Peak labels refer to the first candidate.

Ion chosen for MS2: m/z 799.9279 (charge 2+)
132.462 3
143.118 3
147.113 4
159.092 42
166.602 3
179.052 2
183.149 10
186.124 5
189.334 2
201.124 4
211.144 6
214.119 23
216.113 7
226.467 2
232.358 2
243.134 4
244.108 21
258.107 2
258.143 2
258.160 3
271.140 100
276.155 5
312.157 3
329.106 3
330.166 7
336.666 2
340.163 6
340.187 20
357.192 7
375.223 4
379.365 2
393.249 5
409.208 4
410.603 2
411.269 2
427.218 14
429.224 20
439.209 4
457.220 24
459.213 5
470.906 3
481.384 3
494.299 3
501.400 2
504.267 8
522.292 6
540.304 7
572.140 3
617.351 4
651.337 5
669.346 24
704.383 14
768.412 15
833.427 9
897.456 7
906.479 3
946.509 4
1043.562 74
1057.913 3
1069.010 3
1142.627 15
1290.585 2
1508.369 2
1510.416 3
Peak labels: 147.113 y1+, 159.092 immonium W, 183.149 PI-CO internal, 186.124 a2+, 201.124 SL internal, 211.144 PI internal, 214.119 b2+, 216.113 GW-CO internal, 243.134 IE internal, 244.108 GW internal, 258.143 y2-H2O+, 271.140 b3+, 276.155 y2+, 312.157 IES-H2O internal, 330.166 IES internal, 340.187 PIE internal, 357.192 IGW internal, 375.223 y3+, 427.218 PIES internal, 429.224 a4+, 439.209 b4-H2O+, 457.220 b4+, 504.267 y4+, 540.304 PIESL internal, 617.351 y5+, 669.346 PIESLE internal, 704.383 y6+, 833.427 y7+, 946.509 y8+, 1043.562 y9+, 1142.627 y10+
Proposed sequence: [Carbamyl]-GIGWVPIESLEVEK
Match confidence: almost certain
PTMs: carbamylation on the N-terminus; Formula: C73H115N17O23; Error: +3.8 ppm; Share of listed intensity explained: 81%; Bonds covered: 12 of 13; Stretches of unproven order: G1-I2

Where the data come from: The sample material stems from Homo sapiens. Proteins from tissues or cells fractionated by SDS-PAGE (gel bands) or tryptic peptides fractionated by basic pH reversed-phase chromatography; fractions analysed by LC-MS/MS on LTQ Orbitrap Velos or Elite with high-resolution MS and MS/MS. Sample details: clinical group: histologically normal; time: adult; material: esophagus; extract: basic reversed-phase peptide fractionation; method: basic reversed-phase fractionation, LTQ Orbitrap Velos; fraction: 19. For digestion, trypsin was used. The technique used to fragment the peptides was HCD.